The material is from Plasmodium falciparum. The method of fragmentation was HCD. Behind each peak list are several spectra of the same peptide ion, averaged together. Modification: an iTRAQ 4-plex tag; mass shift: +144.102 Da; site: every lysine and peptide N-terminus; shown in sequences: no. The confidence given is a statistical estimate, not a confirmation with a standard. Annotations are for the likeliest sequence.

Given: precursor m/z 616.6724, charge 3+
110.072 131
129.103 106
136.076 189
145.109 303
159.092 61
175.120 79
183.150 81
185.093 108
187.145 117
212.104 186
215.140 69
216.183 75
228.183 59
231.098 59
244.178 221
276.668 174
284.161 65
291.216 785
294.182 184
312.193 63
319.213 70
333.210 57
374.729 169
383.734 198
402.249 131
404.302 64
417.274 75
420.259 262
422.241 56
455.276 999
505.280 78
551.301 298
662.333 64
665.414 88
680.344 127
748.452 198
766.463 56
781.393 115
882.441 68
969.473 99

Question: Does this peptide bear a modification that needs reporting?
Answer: Negative.

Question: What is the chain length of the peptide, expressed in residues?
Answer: Residue count: 14.

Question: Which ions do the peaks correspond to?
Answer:
  291.22 y1
  420.26 y2
  551.30 y3
  680.34 y4
  781.39 y5
  882.44 y6
  969.47 y7
  244.18 b1
  455.28 b3
  665.41 b5
  766.46 b6
  402.25 y2-H2O
  662.33 y4-H2O
  748.45 b6-H2O
  216.18 a1
  187.15 int LT-CO
  212.10 int PN
  215.14 int LT
  231.10 int TE
  294.18 int PLT-H2O
  312.19 int PLT
  422.24 int PNPL
  145.11 whole tag

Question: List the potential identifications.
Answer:
  VPNPLTISTTEMEK - 99%